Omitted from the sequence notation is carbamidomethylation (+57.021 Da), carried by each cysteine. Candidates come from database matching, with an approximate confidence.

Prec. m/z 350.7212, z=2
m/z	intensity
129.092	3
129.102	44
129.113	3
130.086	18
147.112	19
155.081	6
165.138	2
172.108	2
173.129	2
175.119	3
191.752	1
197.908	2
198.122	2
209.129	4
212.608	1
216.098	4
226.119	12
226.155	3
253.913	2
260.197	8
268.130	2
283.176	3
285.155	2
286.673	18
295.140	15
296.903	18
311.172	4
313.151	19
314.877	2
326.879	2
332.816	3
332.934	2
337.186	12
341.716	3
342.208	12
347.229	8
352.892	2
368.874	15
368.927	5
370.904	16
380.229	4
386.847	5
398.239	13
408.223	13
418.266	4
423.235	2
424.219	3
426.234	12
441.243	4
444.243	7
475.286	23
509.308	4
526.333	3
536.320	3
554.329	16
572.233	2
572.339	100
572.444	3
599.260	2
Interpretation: PKGASLK
ID confidence: 45%
Alternative assignments: KPGATVK (30%)
The evidence is split between these peptides.
Annotated peaks, taking the likeliest candidate: y1 at 147.112, y2 at 260.197, y3 at 347.229, y4 at 418.266, y5 at 475.286, b2 at 226.155, b3 at 283.176, b5 at 441.243, b6 at 554.329, y1-H2O at 129.102, y1-NH3 at 130.086, b2-NH3 at 209.129, b4-NH3 at 337.186, b5-H2O at 423.235, b5-NH3 at 424.219, b6-H2O at 536.320, a6 at 526.333, parent-H2O++ at 341.716, parent-NH3++ at 342.208, internal GAS at 216.098

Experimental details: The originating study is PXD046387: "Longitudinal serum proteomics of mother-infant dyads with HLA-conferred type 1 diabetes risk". Organism: Homo sapiens. Serum proteomes were profiled longitudinally in mother-infant dyads with HLA-conferred type 1 diabetes susceptibility, where infants were weaned to extensively hydrolyzed or regular infant formula. Maternal samples were taken in pregnancy, at delivery and postpartum, and infant samples from cord blood onward, to study feeding effects, dyad correlations and perinatal and age-related changes. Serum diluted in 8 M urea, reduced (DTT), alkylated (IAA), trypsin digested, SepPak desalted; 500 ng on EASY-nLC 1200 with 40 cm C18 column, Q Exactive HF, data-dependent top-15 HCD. Sample details: material: cord blood serum; clinical group: HLA-conferred type 1 diabetes risk; time: birth. Protein cleavage by trypsin. Precursors were fragmented using HCD; instrument: Q Exactive HF.